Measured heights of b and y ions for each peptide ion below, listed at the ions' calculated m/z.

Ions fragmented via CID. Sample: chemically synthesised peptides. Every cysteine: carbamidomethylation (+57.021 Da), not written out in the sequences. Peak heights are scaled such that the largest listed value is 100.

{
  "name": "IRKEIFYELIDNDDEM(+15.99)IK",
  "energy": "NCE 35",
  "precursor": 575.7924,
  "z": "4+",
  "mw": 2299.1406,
  "mz_array": [204.120, 214.143, 260.197, 263.166, 268.641, 270.192, 317.520, 320.711, 326.155, 360.534, 383.668, 394.245, 398.229, 398.287, 407.232, 435.924, 440.689, 474.266, 475.777, 498.203, 512.280, 527.330, 536.275, 540.298, 550.623, 554.745, 596.840, 631.979, 640.414, 651.302, 653.382, 675.808, 677.659, 680.991, 710.895, 718.686, 757.340, 766.329, 767.917, 787.482, 825.430, 880.372, 882.944, 947.465, 950.546, 995.399, 1020.983, 1079.588, 1094.036, 1108.483],
  "intensity_array": [1, 1, 3, 1, 1, 1, 2, 1, 3, 1, 5, 1, 1, 1, 8, 7, 9, 5, 3, 15, 6, 2, 18, 8, 9, 3, 41, 1, 1, 33, 100, 4, 1, 2, 40, 11, 1, 10, 15, 1, 9, 4, 2, 1, 1, 5, 5, 1, 1, 1],
  "ann": ["y3²⁺", "b5³⁺", "y2", "b6³⁺", "y4²⁺", "b2", "b7³⁺", "b5²⁺", "y5²⁺", "b8³⁺", "y6²⁺", "b6²⁺", "b9³⁺", "b3", "y3", "b10³⁺", "y7²⁺", "b11³⁺", "b7²⁺", "y8²⁺", "b12³⁺", "b4", "y4", "b8²⁺", "b13³⁺", "y9²⁺", "b9²⁺", "b15³⁺", "b5", "y5", "b10²⁺", "y11²⁺", "y16³⁺", "b16³⁺", "b11²⁺", "b17³⁺", "y12²⁺", "y6", "b12²⁺", "b6", "b13²⁺", "y7", "b14²⁺", "b15²⁺", "b7", "y8", "b16²⁺", "b8", "y17²⁺", "y9"]
}

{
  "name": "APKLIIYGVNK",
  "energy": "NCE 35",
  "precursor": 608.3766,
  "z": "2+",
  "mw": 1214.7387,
  "mz_array": [261.156, 262.184, 290.658, 297.192, 347.200, 360.224, 400.257, 410.276, 417.246, 460.284, 478.302, 523.360, 524.332, 535.324, 572.858, 580.309, 636.444, 693.393, 799.508, 806.477, 856.529, 919.561, 955.598, 1047.656, 1069.641, 1144.709],
  "intensity_array": [5, 1, 1, 8, 1, 2, 1, 25, 12, 1, 1, 21, 100, 1, 29, 22, 15, 34, 12, 58, 3, 41, 12, 9, 5, 1],
  "ann": ["y2", "b5²⁺", "y5²⁺", "b3", "y6²⁺", "y3", "b7²⁺", "b4", "y4", "y8²⁺", "b9²⁺", "b5", "y9²⁺", "b10²⁺", "y10²⁺", "y5", "b6", "y6", "b7", "y7", "b8", "y8", "b9", "y9", "b10", "y10"]
}

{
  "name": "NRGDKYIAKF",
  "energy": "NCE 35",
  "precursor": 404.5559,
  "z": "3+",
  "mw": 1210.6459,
  "mz_array": [136.079, 166.086, 183.113, 222.104, 239.655, 271.151, 286.151, 294.181, 321.186, 328.173, 365.218, 367.683, 385.234, 424.225, 443.200, 459.743, 471.258, 478.302, 523.791, 571.295, 641.366, 734.358, 847.442, 918.479],
  "intensity_array": [15, 42, 1, 2, 4, 8, 4, 13, 45, 4, 68, 54, 30, 18, 59, 25, 4, 76, 100, 81, 36, 2, 6, 8],
  "ann": ["b2²⁺", "y1", "y3²⁺", "b4²⁺", "y4²⁺", "b2", "b5²⁺", "y2", "y5²⁺", "b3", "y3", "b6²⁺", "y6²⁺", "b7²⁺", "b4", "b8²⁺", "y8²⁺", "y4", "b9²⁺", "b5", "y5", "b6", "b7", "b8"]
}

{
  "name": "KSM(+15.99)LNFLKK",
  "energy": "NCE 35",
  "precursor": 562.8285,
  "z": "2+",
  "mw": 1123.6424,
  "mz_array": [216.134, 268.184, 275.208, 295.652, 325.205, 363.170, 369.186, 381.747, 388.292, 425.728, 455.265, 476.254, 489.776, 498.781, 535.360, 590.297, 649.403, 737.365, 762.487, 850.449, 909.523, 978.544, 996.555],
  "intensity_array": [5, 1, 17, 1, 1, 2, 1, 1, 5, 1, 41, 4, 11, 100, 14, 5, 11, 16, 14, 79, 24, 91, 75],
  "ann": ["b2", "y4²⁺", "y2", "b5²⁺", "y5²⁺", "b3", "b6²⁺", "y6²⁺", "y3", "b7²⁺", "y7²⁺", "b4", "b8²⁺", "y8²⁺", "y4", "b5", "y5", "b6", "y6", "b7", "y7", "b8", "y8"]
}

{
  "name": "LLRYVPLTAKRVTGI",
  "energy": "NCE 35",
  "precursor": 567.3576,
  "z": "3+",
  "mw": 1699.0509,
  "mz_array": [189.123, 227.175, 273.174, 290.171, 323.208, 337.221, 371.734, 372.740, 383.277, 389.239, 423.264, 428.276, 478.800, 479.806, 514.319, 528.332, 545.341, 546.340, 578.366, 645.408, 656.417, 659.398, 673.436, 705.951, 737.449, 742.461, 744.473, 756.475, 784.985, 793.991, 845.520, 855.545, 956.593, 958.604, 1027.630, 1055.657, 1155.725],
  "intensity_array": [4, 3, 1, 4, 8, 12, 79, 29, 9, 4, 69, 7, 18, 14, 9, 65, 70, 34, 2, 100, 32, 12, 69, 27, 6, 8, 78, 19, 31, 53, 88, 62, 16, 11, 11, 7, 1],
  "ann": ["y2", "b2", "y5²⁺", "y3", "b5²⁺", "y6²⁺", "b6²⁺", "y7²⁺", "b3", "y4", "y8²⁺", "b7²⁺", "b8²⁺", "y9²⁺", "b9²⁺", "y10²⁺", "y5", "b4", "b10²⁺", "b5", "b11²⁺", "y12²⁺", "y6", "b12²⁺", "y13²⁺", "b6", "y7", "b13²⁺", "b14²⁺", "y14²⁺", "y8", "b7", "b8", "y9", "b9", "y10", "b10"]
}

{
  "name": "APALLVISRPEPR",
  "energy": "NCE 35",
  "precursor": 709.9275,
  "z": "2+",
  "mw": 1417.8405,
  "mz_array": [240.134, 272.172, 353.218, 371.204, 401.214, 427.746, 461.298, 466.302, 477.280, 498.267, 533.822, 565.371, 574.345, 590.364, 625.883, 654.368, 674.409, 678.455, 741.400, 765.487, 854.484, 921.588, 953.553, 1018.641, 1066.637, 1147.683, 1179.721, 1244.736, 1250.758, 1347.811],
  "intensity_array": [3, 58, 5, 1, 1, 1, 1, 6, 2, 11, 2, 8, 1, 3, 5, 7, 9, 13, 4, 1, 4, 12, 4, 2, 2, 100, 1, 2, 1, 1],
  "ann": ["b3", "y2", "b4", "y6²⁺", "y3", "y7²⁺", "b9²⁺", "b5", "y8²⁺", "y4", "y9²⁺", "b6", "b11²⁺", "y10²⁺", "y11²⁺", "y5", "y12²⁺", "b7", "y6", "b8", "y7", "b9", "y8", "b10", "y9", "b11", "y10", "b12", "y11", "y12"]
}